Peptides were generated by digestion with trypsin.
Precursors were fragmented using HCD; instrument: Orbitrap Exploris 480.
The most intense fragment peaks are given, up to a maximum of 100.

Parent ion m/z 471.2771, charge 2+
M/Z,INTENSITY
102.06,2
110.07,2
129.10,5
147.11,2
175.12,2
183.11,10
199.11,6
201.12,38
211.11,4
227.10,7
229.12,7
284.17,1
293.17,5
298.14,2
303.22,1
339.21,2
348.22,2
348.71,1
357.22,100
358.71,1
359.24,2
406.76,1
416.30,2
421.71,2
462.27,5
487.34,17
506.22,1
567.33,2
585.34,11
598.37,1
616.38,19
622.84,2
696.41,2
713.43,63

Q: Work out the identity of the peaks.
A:
* 147.11 = y1
* 303.22 = y2
* 616.38 = y5
* 713.43 = y6
* 357.22 = y6^2
* 229.12 = b2
* 129.10 = y1-H2O
* 598.37 = y5-H2O
* 696.41 = y6-NH3
* 348.22 = y6-H2O^2
* 348.71 = y6-NH3^2
* 211.11 = b2-H2O
* 201.12 = a2
* 462.27 = parent-H2O^2
* 567.33 = internal PDVVR

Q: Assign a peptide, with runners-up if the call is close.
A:
  DLPDVVRK (confidence 98%)

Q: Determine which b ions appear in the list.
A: b2.

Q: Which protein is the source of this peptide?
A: DNA polymerase III PolC-type (polC, A0A8S0VY32), residues 627 to 634.